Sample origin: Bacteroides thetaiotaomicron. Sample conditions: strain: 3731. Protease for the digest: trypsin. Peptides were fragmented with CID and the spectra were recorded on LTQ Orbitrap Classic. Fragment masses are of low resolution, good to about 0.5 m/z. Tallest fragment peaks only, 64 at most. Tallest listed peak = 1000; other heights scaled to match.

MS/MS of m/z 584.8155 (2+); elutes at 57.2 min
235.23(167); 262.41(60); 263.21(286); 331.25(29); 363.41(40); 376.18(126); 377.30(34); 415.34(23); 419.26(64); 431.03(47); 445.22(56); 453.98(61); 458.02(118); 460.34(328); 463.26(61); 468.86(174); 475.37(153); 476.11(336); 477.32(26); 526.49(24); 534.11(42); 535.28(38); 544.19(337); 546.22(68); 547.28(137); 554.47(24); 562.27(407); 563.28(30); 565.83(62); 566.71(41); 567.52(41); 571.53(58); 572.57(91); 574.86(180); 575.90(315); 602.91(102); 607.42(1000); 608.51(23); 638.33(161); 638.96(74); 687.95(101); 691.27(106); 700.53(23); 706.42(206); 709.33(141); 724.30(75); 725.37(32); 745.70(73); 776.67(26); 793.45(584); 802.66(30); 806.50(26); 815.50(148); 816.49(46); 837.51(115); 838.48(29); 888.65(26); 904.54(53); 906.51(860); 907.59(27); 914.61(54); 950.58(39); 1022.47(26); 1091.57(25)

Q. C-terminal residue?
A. That is lysine (K).

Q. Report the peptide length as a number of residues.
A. 10 residues long.

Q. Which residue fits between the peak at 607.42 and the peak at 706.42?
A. A difference of 99.00 is observed; it matches valine (V), residue mass 99.07.

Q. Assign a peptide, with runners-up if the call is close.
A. VYLSVFPSEK - very high

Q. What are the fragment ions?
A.
- y3 +SEK, 363.41
- y4 +P, 460.34
- y5 +F, 607.42
- y6 +V, 706.42
- y7 +S, 793.45
- y8 +L, 906.51
- y8++, 453.98
- b2 +VY, 263.21
- b3 +L, 376.18
- b4 +S, 463.26
- b5 +V, 562.27
- b6 +F, 709.33
- b7 +P, 806.50
- b9 +SE, 1022.47
- y8-H2O, 888.65
- b4-H2O, 445.22
- b6-H2O, 691.27
- a2, 235.23
- prec-H2O++, 575.90
- b3 13C, 377.30
- b5 13C, 563.28
- y5 13C, 608.51
- y8 13C, 907.59